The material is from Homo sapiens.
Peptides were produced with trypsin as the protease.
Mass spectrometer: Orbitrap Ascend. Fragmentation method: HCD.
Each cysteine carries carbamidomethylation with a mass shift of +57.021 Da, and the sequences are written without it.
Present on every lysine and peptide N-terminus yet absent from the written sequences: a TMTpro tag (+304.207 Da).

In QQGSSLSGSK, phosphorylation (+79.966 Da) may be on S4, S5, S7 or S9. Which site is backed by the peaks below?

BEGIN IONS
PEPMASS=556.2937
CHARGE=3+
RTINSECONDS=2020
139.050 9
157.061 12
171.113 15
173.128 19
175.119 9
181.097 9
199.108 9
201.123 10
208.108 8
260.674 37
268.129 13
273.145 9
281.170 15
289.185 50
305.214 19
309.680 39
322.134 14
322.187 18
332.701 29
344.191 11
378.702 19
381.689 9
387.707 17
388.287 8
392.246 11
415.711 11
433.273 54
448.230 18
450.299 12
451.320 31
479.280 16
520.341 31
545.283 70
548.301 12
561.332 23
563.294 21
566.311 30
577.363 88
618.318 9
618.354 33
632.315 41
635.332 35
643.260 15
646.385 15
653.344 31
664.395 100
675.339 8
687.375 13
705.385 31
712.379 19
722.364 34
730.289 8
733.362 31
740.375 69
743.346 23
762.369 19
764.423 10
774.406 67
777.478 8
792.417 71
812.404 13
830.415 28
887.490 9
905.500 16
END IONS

Assigned site S9: QQGSSLSGS[Phospho]K. Localization to S9 is in line with y2 at 618.318 and y3 at 675.339; localization to S7 is not. S9 fits y4 at 762.369, b5 at 792.417 and b6 at 905.500; the alternative, S5, fails to. b4 at 705.385, y4 at 762.369 and b5 at 792.417 will fit S9 but will not fit S4.

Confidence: confident
Peak assignments: 173.128 -> internal-SL-CO | 201.123 -> internal-SL | 260.674 -> y2-H3PO4²⁺ | 289.185 -> y3-H3PO4²⁺ | 305.214 -> intact tag | 332.701 -> y4-H3PO4²⁺ | 381.689 -> y4²⁺ | 433.273 -> b1 | 451.320 -> y1 | 520.341 -> y2-H3PO4 | 561.332 -> b2 | 577.363 -> y3-H3PO4 | 618.318 -> y2 | 618.354 -> b3 | 664.395 -> y4-H3PO4 | 675.339 -> y3 | 687.375 -> b4-H2O | 705.385 -> b4 | 762.369 -> y4 | 764.423 -> a5 | 774.406 -> b5-H2O | 777.478 -> y5-H3PO4 | 792.417 -> b5 | 887.490 -> b6-H2O | 905.500 -> b6